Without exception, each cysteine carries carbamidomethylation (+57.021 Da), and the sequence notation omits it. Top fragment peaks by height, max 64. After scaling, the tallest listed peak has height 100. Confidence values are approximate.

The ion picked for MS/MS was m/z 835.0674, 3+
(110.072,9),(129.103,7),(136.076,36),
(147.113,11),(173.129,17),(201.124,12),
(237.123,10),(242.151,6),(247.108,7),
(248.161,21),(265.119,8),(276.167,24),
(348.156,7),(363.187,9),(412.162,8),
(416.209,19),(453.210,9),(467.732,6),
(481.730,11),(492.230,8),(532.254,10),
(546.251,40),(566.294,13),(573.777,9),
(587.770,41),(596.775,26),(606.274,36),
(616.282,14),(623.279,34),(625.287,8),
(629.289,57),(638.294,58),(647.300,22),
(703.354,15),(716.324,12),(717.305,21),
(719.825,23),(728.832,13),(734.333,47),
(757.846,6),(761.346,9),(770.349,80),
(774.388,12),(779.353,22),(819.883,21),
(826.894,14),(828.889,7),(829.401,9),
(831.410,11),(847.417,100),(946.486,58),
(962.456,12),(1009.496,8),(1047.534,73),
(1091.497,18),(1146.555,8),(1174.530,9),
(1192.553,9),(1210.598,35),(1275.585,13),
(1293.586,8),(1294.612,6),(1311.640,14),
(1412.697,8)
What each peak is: 110.07 (imm H), 129.10 (y1-18), 136.08 (imm Y), 147.11 (y1), 173.13 (a2), 201.12 (b2), 237.12 (internal TY-28), 242.15 (internal LQ), 247.11 (internal TY-18), 248.16 (y2), 265.12 (internal TY), 363.19 (y3), 416.21 (b8^2), 453.21 (b4), 481.73 (b9^2), 492.23 (y4), 546.25 (b10^2), 566.29 (b5), 587.77 (b11-18^2), 596.78 (b11^2), 606.27 (y5), 638.29 (b12-18^2), 647.30 (b12^2), 703.35 (b6), 716.32 (y6-18), 717.31 (y6-17), 719.83 (b13-18^2), 728.83 (b13^2), 734.33 (y6), 770.35 (b14-18^2), 774.39 (b7), 779.35 (b14^2), 819.88 (b15-18^2), 828.89 (b15^2), 831.41 (b8), 847.42 (y7), 946.49 (y8), 962.46 (b9), 1047.53 (y9), 1091.50 (b10), 1174.53 (b11-18), 1192.55 (b11), 1210.60 (y10), 1275.59 (b12-18), 1293.59 (b12), 1294.61 (y11-17), 1311.64 (y11), 1412.70 (y12)
Call: VTDHIHAGMETTYTVLQNEDTK (prob. 0.99)
Mods: none
Formula: C106H167N29O39S
Mass error: +4.3 ppm
Cleavages seen: 19 of 21
Source protein: Ceruloplasmin (CP, P00450)
Residues: 1042-1063
Species: Homo sapiens
Order taken from the database: V1-T2, D3-H4

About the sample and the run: Source organism: Homo sapiens. Conditions of this sample: material: blood plasma. Fragmentation: HCD.